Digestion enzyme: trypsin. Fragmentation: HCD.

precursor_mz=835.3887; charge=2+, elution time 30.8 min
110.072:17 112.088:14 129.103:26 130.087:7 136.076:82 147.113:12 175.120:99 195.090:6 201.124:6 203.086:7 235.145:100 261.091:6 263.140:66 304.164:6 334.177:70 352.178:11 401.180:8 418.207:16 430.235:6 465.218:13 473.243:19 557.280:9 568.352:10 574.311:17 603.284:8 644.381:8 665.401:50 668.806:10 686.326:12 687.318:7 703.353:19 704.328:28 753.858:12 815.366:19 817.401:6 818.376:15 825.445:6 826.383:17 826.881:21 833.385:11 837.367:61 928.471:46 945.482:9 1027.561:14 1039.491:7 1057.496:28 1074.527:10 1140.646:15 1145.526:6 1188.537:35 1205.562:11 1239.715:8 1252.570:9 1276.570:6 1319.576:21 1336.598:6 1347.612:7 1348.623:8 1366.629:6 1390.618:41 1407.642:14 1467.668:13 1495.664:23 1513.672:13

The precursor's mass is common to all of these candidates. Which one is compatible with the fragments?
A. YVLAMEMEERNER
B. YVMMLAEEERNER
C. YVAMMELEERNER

Candidate C: YVAMMELEERNER.

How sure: 99%
Annotated peaks: {"a2": 235.145, "y1": 175.120, "Y immonium": 136.076, "b3": 334.177, "b2": 263.140, "y11-NH3": 1390.618, "y9-NH3": 1188.537, "y8-NH3": 1057.496, "y11++": 704.328, "b12": 1495.664, "precursor-NH3++": 826.881, "y10-NH3": 1319.576, "y7++": 473.243, "y6-NH3": 815.366, "y5": 703.353, "y4": 574.311, "precursor-H2O++": 826.383, "y3": 418.207, "y11": 1407.642, "R-NH3 immonium": 112.088, "a12": 1467.668, "b4": 465.218, "y5-NH3": 686.326, "y12++": 753.858, "y9": 1205.562, "y8": 1074.527, "y10++": 668.806, "y7": 945.482, "b10": 1252.570, "y4-NH3": 557.280, "y3-NH3": 401.180, "y9++": 603.284, "int(AM)": 203.086, "y2": 304.164, "int(ME)": 261.091, "y10": 1336.598, "b11": 1366.629}